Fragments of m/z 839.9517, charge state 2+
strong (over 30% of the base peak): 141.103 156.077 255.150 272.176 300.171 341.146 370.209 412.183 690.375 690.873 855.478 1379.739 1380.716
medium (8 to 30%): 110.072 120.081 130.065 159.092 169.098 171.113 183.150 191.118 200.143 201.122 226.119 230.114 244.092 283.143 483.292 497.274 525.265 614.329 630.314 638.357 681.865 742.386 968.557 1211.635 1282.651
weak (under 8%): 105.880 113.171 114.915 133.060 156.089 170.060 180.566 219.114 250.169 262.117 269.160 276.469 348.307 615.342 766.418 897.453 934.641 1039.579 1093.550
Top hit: WLPAGDALLQMITIH
Conf.: 0.99
Chemical formula: C78H123N19O20S
Theoretical neutral mass: 1677.8912 Da
Error: -1.4 ppm
Explained intensity: 70%
Protein's organism: Homo sapiens
Observed mass: 1677.889 Da
Ion assignments:
| m/z | ion |
|---|---|
| 690.87 | y(13)²⁺ iso1 |
| 690.38 | y(13)²⁺ |
| 272.18 | a(2) |
| 156.08 | y(1) |
| 341.15 | internal PAGD |
| 1379.74 | y(13) |
| 370.21 | y(3) |
| 300.17 | b(2) |
| 412.18 | internal PAGDA |
| 855.48 | y(7) |
| 141.10 | internal PA-CO |
| 169.10 | internal PA |
| 226.12 | internal PAG |
| 110.07 | imm H |
| 525.27 | internal PAGDAL |
| 159.09 | imm W |
| 742.39 | y(6) |
| 483.29 | y(4) |
| 614.33 | y(5) |
| 1211.64 | y(11) |
| 681.87 | y(13)-NH3²⁺ |
| 968.56 | y(8) |
| 244.09 | internal AGD |
| 1039.58 | y(9) |
| 269.16 | y(2) |

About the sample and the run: Biological source: Homo sapiens. Sample details: material: formalin-fixed paraffin-embedded tumor tissue; clinical group: diffuse large B-cell lymphoma; mixed: patient tumor and super-SILAC cell line standard; extract: tryptic peptides, strong anion exchange fractionation. The fragmentation method was HCD.